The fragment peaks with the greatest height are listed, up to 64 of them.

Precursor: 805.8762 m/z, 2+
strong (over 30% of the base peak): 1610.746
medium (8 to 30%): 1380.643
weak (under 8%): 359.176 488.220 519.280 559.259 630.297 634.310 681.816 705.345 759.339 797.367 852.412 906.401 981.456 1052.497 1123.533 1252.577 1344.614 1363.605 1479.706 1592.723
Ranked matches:
* MVQEAAEFADEDKK 99%
Precursor error: +5.2 ppm
Marked peaks: 359.176 b3, 488.220 b4, 519.280 y4, 559.259 b5, 630.297 b6, 634.310 y5, 681.816 y12-H2O++, 705.345 y6, 759.339 b7, 797.367 precursor-NH3++, 852.412 y7, 906.401 b8, 981.456 y8, 1052.497 y9, 1123.533 y10, 1252.577 y11, 1363.605 y12-NH3, 1380.643 y12, 1479.706 y13, 1610.746 precursor

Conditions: Organism(s): Phytophthora nicotianae. Conditions of this sample: material: zoospore flagella membrane fraction; time: zoospore stage; medium: V8 liquid medium, then 2% water agar for 7 days, zoospores released in water; extract: membrane-enriched (Mem-PER), SDS-PAGE gel band in-gel tryptic digest. Proteins were digested with trypsin. Note that the instrument was timsTOF Pro.